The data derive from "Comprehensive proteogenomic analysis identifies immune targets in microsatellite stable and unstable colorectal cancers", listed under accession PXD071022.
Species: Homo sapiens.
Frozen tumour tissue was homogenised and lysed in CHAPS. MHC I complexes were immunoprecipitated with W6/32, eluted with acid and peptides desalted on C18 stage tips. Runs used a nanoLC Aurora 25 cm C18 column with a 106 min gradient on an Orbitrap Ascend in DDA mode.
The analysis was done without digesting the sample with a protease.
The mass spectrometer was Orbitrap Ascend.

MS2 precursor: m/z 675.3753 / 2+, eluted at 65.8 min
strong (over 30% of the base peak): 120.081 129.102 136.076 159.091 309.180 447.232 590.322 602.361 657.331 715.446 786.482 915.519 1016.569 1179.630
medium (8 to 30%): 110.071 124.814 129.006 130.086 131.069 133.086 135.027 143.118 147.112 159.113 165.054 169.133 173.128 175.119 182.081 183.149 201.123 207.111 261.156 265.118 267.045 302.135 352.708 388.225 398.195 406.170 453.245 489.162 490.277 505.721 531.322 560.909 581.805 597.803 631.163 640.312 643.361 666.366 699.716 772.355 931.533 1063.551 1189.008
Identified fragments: 175.119 -> y1; 531.322 -> y4; 602.361 -> y5; 715.446 -> y6; 786.482 -> y7; 915.519 -> y8; 1016.569 -> y9; 1179.630 -> y10; 590.322 -> y10²⁺; 581.805 -> y10-NH3²⁺; 143.118 -> a2; 666.366 -> p-H2O²⁺; 265.118 -> int YT; 302.135 -> int TEA; 136.076 -> imm. Y
Ranked matches:
#1 AVYTEAIADIKR (confident, 99%)
PTMs: none | Chemical formula: C60H100N16O19 | Theoretical neutral mass: 1348.7351 Da | Explained intensity: 48% | Cleavages seen: 8 of 11 | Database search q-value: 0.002 | Protein: Symplekin (SYMPK, Q92797) | Residues: 810-821